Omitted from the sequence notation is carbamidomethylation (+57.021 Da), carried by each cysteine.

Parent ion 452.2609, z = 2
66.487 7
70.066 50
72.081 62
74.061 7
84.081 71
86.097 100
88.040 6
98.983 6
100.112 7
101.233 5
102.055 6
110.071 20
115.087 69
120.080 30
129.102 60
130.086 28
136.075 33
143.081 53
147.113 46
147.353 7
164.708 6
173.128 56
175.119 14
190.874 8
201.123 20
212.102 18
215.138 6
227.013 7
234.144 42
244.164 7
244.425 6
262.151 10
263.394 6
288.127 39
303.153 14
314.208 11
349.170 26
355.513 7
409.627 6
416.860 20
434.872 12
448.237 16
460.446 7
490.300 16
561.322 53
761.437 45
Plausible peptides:
1. AASILVDSK (confidence 99%)
Modifications: none; Elemental formula: C39H70N10O14; Calculated mass: 902.5073 Da; Share of listed intensity explained: 68%; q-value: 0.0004; Source protein: Uncharacterized protein (SAMN05444388_101867, A0A1M5HHU3); Residues: 59-67; Taxon: Flavobacterium johnsoniae
Fragment assignments: imm(L/I) at 86.097, imm(K-NH3) at 84.081, a2 at 115.087, imm(V) at 72.081, y1-H2O at 129.102, SI-CO internal at 173.128, y5 at 561.322, b2 at 143.081, y1 at 147.113, y7 at 761.437, y2 at 234.144, y1-NH3 at 130.086, y3 at 349.170, SI internal at 201.123, b3-H2O at 212.102, y4 at 448.237, SIL internal at 314.208, imm(D) at 88.040

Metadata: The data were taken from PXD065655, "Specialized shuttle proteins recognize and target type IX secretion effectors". Origin (species): Flavobacterium johnsoniae. Sample conditions: strain: CJ1827 (streptomycin-resistant derivative of ATCC 17061); material: cell lysate; medium: Casitone Yeast Extract (CYE); extract: anti-GFP co-immunoprecipitation after DSSO cross-linking. The protease used was trypsin. Data were collected on Q Exactive Plus. Processing: isotope clusters collapsed and converted to charge 1; other peaks left as measured.